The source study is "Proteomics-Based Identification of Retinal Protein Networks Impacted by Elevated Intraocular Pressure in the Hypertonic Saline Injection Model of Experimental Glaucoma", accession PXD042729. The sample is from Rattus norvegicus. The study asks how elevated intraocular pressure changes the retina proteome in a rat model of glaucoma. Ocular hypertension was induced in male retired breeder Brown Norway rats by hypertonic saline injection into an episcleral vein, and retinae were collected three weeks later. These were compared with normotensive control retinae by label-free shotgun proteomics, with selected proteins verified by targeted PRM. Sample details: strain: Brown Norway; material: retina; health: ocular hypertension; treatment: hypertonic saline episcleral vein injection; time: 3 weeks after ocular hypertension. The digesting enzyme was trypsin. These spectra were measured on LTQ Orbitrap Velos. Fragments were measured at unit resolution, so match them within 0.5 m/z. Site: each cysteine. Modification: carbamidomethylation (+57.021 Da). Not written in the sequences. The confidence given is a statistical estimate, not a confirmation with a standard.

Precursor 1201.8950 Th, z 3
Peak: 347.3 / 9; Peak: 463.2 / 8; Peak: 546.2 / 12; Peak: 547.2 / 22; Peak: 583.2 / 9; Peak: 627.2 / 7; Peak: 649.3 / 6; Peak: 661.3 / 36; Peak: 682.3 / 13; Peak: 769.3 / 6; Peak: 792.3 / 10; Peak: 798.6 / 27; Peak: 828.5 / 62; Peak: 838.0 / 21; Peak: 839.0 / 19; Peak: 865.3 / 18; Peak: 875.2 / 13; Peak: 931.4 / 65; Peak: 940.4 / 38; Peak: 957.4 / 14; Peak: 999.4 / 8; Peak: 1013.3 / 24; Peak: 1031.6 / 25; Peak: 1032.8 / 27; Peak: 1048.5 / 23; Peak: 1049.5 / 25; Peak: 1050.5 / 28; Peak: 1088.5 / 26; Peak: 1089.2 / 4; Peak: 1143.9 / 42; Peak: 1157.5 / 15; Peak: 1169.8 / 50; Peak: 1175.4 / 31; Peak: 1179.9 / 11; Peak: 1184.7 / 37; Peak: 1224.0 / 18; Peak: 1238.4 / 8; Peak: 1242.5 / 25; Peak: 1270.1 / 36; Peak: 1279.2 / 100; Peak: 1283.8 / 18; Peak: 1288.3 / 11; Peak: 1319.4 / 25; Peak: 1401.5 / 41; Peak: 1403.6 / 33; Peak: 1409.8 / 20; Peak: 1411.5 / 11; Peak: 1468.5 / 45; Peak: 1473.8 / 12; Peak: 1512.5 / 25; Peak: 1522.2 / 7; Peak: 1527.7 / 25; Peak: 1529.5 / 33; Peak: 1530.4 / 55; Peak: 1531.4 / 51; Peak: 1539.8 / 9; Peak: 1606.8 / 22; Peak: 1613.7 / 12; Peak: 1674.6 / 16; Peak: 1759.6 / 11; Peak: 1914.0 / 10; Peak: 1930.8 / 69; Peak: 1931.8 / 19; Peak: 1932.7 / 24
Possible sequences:
  LTSGQGLEGPWERPPPLDEPQRDGNSEDQGEGR [highly likely]
Precursor error: +0.3 ppm
Backbone bonds with an ion: 9 of 32
From protein: Protein phosphatase 1 regulatory subunit 1B (Ppp1r1b, Q6J4I0)
Protein's organism: Rattus norvegicus
Precursor neutral mass: 3602.663 Da
Residues the ladder does not order: L1-E8, G9-P10, W11-E12, P14-D18, E19-Q21, R22-E27, Q29-G32
Annotated peaks:
1930.8,b18
1143.9,b32+++
940.4,b10
1270.1,b23-H2O++ or b23-NH3++
661.3,y6
1529.5,b28++
1175.4,y21++
1088.5,y20-NH3++ or y20-H2O++
1527.7,y14-NH3
1319.4,y12
1048.5,y10 or y19++
1409.8,y25++
1931.8,b18 M+1
957.4,b18-H2O++ or b18-NH3++
546.2,y5
1613.7,b30-NH3++ or b30-H2O++
1411.5,b13
1238.4,b12-NH3
769.3,b8-NH3